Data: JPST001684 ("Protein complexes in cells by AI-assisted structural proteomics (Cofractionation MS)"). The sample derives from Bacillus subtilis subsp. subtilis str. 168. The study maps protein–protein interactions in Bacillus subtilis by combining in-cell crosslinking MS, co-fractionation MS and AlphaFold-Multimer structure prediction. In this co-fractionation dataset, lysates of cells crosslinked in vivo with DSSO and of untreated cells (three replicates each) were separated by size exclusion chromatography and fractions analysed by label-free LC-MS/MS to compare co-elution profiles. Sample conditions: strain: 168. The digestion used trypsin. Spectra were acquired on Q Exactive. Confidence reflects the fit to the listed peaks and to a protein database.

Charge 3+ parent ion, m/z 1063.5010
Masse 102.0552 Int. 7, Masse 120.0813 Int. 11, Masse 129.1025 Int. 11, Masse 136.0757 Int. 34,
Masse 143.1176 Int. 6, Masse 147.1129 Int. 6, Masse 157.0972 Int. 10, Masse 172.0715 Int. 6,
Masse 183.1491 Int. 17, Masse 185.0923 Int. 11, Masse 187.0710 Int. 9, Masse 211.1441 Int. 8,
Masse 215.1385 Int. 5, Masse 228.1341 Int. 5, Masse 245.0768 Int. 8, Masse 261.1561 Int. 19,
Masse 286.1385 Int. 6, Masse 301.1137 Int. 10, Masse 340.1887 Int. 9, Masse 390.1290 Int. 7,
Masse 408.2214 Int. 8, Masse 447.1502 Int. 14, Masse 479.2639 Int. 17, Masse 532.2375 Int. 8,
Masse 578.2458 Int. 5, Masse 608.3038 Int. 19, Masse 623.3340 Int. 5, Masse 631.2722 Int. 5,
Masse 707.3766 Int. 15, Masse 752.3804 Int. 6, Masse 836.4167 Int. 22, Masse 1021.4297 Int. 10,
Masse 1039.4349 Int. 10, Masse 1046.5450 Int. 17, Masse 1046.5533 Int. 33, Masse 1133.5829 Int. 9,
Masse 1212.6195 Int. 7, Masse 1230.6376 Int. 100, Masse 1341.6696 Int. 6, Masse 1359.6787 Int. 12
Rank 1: EDYGIAENFLYTLNGEEPSPIEVEAFNK [0.99]
Modified residues: none; Formula: C144H210N32O50; Calculated monoisotopic mass: 3187.4874 Da; Mass error: -1.9 ppm; Observed mass: 3187.481 Da; Order not shown by the fragments: E1-D2, Y3-I5, A6-F9, L10-E16, P20-I21
What each peak is: a1 102.0552, Imm-F 120.0813, y1-H2O 129.1025, Imm-Y 136.0757, y1 147.1129, internal PS-CO 157.0972, internal NG 172.0715, internal PI-CO 183.1491, internal PS 185.0923, internal GE 187.0710, internal PI 211.1441, internal TL 215.1385, internal LN 228.1341, b2 245.0768, y2 261.1561, internal NGE 301.1137, internal PIE 340.1887, b3-H2O 390.1290, y3 408.2214, b4-H2O 447.1502, y4 479.2639, b5 578.2458, y5 608.3038, b6-H2O 631.2722, y6 707.3766, y7 836.4167, b9-H2O 1021.4297, b9 1039.4349, y9 1046.5533, y10 1133.5829, y11-H2O 1212.6195, y11 1230.6376, y12-H2O 1341.6696, y12 1359.6787